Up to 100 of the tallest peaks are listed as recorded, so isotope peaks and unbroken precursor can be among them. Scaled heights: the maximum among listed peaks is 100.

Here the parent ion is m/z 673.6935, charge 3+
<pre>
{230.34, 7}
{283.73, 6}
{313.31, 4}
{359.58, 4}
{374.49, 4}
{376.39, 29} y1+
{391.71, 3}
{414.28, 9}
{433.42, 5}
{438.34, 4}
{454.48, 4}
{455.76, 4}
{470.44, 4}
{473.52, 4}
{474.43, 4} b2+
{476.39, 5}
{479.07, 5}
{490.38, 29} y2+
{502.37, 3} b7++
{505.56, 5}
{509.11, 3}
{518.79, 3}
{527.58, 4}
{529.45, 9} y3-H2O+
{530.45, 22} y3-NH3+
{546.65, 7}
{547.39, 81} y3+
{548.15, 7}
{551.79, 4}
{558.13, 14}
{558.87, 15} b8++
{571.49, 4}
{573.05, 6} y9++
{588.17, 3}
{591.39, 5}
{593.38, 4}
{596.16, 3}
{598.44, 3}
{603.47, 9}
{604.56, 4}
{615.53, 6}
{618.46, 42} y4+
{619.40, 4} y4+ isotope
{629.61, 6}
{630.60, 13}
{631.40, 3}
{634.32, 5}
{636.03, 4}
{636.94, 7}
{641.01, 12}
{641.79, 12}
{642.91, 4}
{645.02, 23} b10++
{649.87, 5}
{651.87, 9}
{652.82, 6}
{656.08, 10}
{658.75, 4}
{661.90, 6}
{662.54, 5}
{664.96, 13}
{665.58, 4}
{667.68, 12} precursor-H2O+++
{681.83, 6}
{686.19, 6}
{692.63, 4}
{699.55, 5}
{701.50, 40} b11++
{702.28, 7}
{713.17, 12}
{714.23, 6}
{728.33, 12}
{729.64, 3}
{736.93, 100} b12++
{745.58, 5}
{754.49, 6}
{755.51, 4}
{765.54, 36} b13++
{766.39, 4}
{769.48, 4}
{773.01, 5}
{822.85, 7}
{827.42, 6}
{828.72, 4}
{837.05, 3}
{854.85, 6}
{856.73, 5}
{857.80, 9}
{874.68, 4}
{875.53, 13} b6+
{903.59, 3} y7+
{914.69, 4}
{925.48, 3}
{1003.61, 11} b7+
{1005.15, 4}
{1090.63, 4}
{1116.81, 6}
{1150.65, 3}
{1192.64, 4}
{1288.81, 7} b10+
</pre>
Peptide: [+229.1629]-DESNSIQLGDLAGNK[+229.1629]
Reliability: secure
Not ruled out: none found
Modifications: a TMT 6/10/11-plex tag on the N-terminus and a TMT 6/10/11-plex tag on K15 | Elemental formula: C79[13C]8H145N21[15N]2O31 | Monoisotopic mass: 2018.0686 Da | Mass error: -4.9 ppm | Explained intensity: 52% | Backbone bonds with an ion: 9 of 14 | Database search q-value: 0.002 | From protein: Microtubule-associated protein (Map4, A0A0G2JFH2) | Residues: 621-635 | Species: Mus musculus | Precursor neutral mass: 2018.059 Da | Order not fixed by the main ion series: D1-E2, S3-I6, G9-D10

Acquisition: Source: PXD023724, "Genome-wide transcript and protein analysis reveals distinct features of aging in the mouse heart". The sample is from Mus musculus. Experimental condition: strain: Diversity Outbred; material: heart; mixed in run: 10 mice of ages 6, 12 and 18 months, both sexes. Proteolysis: trypsin. The measurements used Orbitrap Fusion as the mass spectrometer and CID for fragmentation. Expect fragment mass errors of up to 0.5 m/z.